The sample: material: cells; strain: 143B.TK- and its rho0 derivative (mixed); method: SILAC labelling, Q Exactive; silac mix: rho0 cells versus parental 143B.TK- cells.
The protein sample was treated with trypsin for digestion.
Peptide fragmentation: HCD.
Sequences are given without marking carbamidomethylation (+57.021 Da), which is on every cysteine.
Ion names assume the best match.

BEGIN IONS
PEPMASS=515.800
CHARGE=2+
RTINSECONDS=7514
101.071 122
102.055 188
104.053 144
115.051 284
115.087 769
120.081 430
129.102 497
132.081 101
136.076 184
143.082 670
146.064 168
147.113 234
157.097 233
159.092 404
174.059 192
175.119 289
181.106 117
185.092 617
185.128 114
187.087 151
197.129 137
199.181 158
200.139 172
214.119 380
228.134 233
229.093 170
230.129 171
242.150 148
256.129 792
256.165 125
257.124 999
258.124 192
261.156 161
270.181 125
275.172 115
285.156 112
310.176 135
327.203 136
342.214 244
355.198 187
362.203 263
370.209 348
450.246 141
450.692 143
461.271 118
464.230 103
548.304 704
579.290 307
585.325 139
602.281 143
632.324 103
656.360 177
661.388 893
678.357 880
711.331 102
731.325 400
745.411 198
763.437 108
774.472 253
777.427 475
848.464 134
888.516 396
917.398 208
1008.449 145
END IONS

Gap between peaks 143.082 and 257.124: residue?
It works out to 114.042, which fits asparagine (N) (residue mass 114.043).

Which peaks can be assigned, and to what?
y1+ 147.113, y2+ 261.156, y3+ 362.203, y4+ 461.271, y5+ 548.304, y6+ 661.388, y7+ 774.472, y8+ 888.516, b1+ 143.082, b2+ 257.124, b3+ 370.209, y1-H2O+ 129.102, a1+ 115.087, a3+ 342.214

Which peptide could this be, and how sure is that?
[+43.0058]-VNIISVTNK
P(correct): 99%

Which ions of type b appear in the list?
b1, b2 and b3.

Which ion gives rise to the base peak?
The peak at m/z 257.124 belongs to b2+, i.e. the first 2 residues (VN), charge 1+.